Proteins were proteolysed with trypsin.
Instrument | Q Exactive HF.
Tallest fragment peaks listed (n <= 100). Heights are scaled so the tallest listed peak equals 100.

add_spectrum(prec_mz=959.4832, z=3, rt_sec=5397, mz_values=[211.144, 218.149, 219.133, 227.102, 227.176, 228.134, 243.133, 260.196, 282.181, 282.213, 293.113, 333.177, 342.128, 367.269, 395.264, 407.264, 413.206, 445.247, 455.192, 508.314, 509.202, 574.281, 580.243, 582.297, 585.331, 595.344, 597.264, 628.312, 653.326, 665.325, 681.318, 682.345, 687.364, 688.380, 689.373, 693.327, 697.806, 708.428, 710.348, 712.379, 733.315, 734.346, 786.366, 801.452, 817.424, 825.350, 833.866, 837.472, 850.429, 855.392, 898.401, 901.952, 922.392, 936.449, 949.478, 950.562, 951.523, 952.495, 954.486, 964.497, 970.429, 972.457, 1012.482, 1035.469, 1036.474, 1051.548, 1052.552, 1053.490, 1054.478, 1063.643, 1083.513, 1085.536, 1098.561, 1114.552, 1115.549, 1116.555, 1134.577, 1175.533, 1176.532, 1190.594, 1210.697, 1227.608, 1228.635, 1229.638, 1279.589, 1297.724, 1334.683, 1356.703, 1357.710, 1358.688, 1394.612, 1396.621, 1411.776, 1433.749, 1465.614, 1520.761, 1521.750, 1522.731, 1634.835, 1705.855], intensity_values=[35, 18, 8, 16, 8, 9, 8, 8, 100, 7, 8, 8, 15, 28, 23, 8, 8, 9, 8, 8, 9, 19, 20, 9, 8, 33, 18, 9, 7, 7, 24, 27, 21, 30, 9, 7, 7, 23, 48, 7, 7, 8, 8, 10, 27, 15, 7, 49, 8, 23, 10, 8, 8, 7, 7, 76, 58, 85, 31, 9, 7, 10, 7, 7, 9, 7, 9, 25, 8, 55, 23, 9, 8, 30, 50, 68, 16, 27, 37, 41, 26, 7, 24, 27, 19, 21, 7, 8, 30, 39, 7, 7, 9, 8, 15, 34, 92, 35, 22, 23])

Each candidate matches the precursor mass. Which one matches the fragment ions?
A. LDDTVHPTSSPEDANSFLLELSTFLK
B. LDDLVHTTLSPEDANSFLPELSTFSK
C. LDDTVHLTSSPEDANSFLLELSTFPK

Which one? A, LDDTVHPTSSPEDANSFLLELSTFLK. Matched b and y ion counts: 19 for A, 0 for B and 2 for C.

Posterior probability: 99%
Fragment ions: 260.196 y2, 342.128 internal PED, 407.264 y3, 508.314 y4, 595.344 y5, 653.326 a6, 681.318 b6, 697.806 b13²⁺, 708.428 y6, 733.315 b14²⁺, 825.350 b16-NH3²⁺, 833.866 b16²⁺, 837.472 y7, 898.401 b17-H2O²⁺, 950.562 y8, 1035.469 b10-H2O, 1036.474 b10-H2O isotope, 1053.490 b10, 1063.643 y9, 1098.561 y20²⁺, 1176.532 b22-NH3²⁺, 1210.697 y10, 1279.589 b12, 1297.724 y11, 1394.612 b13, 1411.776 y12